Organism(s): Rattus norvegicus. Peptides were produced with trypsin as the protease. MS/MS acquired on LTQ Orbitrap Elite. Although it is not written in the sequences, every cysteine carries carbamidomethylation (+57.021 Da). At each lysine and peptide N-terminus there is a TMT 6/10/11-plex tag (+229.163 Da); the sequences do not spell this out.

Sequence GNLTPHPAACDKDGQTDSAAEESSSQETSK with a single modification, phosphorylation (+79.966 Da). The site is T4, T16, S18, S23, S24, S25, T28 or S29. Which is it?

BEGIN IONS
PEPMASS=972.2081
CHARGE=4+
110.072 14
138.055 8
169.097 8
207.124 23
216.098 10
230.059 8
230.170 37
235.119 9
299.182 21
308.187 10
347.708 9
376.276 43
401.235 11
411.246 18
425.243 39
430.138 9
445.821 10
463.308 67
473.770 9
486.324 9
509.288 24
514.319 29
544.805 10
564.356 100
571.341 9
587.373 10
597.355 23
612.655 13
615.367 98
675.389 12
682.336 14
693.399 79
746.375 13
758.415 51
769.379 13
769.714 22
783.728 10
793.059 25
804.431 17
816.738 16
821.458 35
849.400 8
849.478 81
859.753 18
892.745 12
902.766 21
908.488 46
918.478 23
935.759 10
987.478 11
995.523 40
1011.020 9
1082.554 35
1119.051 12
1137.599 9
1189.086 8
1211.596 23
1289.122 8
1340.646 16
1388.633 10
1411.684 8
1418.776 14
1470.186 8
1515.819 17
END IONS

Supporting ion data: b17+++ at 746.375 and b17++ at 1119.051. Fit: S18, not T16. What is seen for y8 at 1082.554, y9 at 1211.596 and y10 at 1340.646 fits S18 and does not fit S23. Ion evidence (y7 at 995.523, y8 at 1082.554 and y9 at 1211.596) fits S18, not S24. Localized to S18: GNLTPHPAACDKDGQTDS[+79.9663]AAEESSSQETSK.

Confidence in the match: 85%
Close rivals: GNLTPHPAACDKDGQT[+79.9663]DSAAEESSSQETSK (prob. 15%)
Peaks accounted for, taking the likeliest candidate: 376.276 (y1) | 463.308 (y2) | 564.356 (y3) | 693.399 (y4) | 821.458 (y5) | 908.488 (y6) | 995.523 (y7) | 1082.554 (y8) | 1211.596 (y9) | 1340.646 (y10) | 1411.684 (y11) | 401.235 (b2) | 514.319 (b3) | 615.367 (b4) | 849.478 (b6) | 425.243 (b6++) | 473.770 (b7++) | 509.288 (b8++) | 544.805 (b9++) | 682.336 (b11++) | 918.478 (b13++) | 612.655 (b13+++) | 1011.020 (b15++) | 1119.051 (b17++) | 746.375 (b17+++) | 849.400 (b20+++) | 675.389 (y4-H2O) | 804.431 (y5-NH3) | 1470.186 (y24-H3PO4++) | 597.355 (b4-H2O) | 1189.086 (b19-H3PO4++) | 1289.122 (b21-H3PO4++) | 486.324 (a3) | 587.373 (a4) | 169.097 (PA internal) | 207.124 (PH-CO internal) | 216.098 (SQ internal) | 235.119 (PH internal) | 110.072 (imm. H) | 230.170 (whole tag)